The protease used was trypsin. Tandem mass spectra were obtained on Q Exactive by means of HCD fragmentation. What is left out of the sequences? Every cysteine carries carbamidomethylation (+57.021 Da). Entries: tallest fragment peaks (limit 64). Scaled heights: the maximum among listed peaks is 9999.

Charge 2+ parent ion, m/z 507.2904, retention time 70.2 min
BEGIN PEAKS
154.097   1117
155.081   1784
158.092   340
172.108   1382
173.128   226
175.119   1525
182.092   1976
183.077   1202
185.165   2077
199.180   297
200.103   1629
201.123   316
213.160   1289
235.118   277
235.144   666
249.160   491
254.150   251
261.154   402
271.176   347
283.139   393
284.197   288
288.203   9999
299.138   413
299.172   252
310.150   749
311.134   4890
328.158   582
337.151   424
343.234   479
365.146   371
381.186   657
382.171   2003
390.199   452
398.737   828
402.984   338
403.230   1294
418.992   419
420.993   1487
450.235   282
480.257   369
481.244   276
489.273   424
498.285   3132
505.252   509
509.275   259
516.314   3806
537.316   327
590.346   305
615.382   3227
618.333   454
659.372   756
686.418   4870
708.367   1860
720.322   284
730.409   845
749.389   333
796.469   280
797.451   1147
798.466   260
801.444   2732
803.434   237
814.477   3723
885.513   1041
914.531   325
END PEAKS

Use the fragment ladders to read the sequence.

Precursor m/z = 507.2904, charge = 2+, neutral mass = 1012.566 Da.

Series: y; read from: C-terminus; start: water plus a proton (19.018):
y1 175.119: +156.101 = R
y2 288.203: +113.084 = L/I
y3 403.230: +115.027 = D
y4 516.314: +113.084 = L/I
y5 615.382: +99.068 = V
y6 686.418: +71.036 = A
y7 814.477: +128.059 = Q
y8 885.513: +71.036 = A
Remaining mass between the last y ion and MH+: 128.06 = Q

b-ion series, N-terminus onward, starting at 1.007 (a proton):
b2 200.103: +199.096 = possibly A + Q
b3 328.158: +128.055 = Q

QAQAVLDLR matches; calculated mass 1012.567 Da. The ladders do not distinguish L from I.

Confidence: very strong, 99%
Identified fragments: 158.092 y1-NH3 | 172.108 a2 | 175.119 y1 | 182.092 b2-H2O | 183.077 b2-NH3 | 185.165 internal VL-CO | 200.103 b2 | 213.160 internal VL | 271.176 y2-NH3 | 284.197 internal AVL | 288.203 y2 | 299.172 internal QAV | 310.150 b3-H2O | 311.134 b3-NH3 | 328.158 b3 | 381.186 b4-H2O | 382.171 b4-NH3 | 398.737 y7-H2O(2+) | 403.230 y3 | 480.257 b5-H2O | 481.244 b5-NH3 | 498.285 prec-H2O(2+) | 516.314 y4 | 615.382 y5 | 686.418 y6 | 708.367 b7-H2O | 796.469 y7-H2O | 797.451 y7-NH3 | 814.477 y7 | 885.513 y8